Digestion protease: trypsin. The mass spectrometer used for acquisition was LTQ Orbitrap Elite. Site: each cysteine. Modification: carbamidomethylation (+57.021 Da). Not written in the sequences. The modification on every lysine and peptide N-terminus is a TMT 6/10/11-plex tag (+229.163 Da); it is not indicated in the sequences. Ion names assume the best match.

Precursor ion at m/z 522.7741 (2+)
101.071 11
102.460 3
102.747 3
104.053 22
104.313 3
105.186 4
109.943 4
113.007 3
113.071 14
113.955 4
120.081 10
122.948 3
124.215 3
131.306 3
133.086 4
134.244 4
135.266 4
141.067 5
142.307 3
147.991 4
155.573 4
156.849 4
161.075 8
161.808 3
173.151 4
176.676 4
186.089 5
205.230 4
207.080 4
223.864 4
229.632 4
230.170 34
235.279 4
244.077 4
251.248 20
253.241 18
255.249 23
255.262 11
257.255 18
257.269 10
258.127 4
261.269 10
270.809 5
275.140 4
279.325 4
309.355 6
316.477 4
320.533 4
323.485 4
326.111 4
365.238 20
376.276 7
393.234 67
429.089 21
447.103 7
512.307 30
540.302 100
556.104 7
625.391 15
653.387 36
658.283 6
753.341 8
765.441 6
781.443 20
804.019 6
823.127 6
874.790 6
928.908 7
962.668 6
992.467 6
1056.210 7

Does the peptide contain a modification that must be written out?
No, none.

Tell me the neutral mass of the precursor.
The expression (m/z − 1.00728) × 2 evaluates to 1043.534 Da.

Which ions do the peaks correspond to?
540.302 b(2), 393.234 b(1), 653.387 b(3), 230.170 cleaved tag, 512.307 a(2), 104.053 imm M, 781.443 b(4), 365.238 a(1), 625.391 a(3), 101.071 imm Q, 120.081 imm F, 186.089 int. QG, 207.080 y(2)

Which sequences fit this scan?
{"YFIQGMG": 0.90}

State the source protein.
N-myc downstream regulated 1a (A0A3Q2E1Z3), residues 304 to 310 (other genes whose proteins hold it: 9).

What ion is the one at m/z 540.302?
The peak at m/z 540.302 is b(2): the first 2 residues (YF), charge 1+.

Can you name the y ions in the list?
y2.

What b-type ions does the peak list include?
b1, b2, b3 and b4.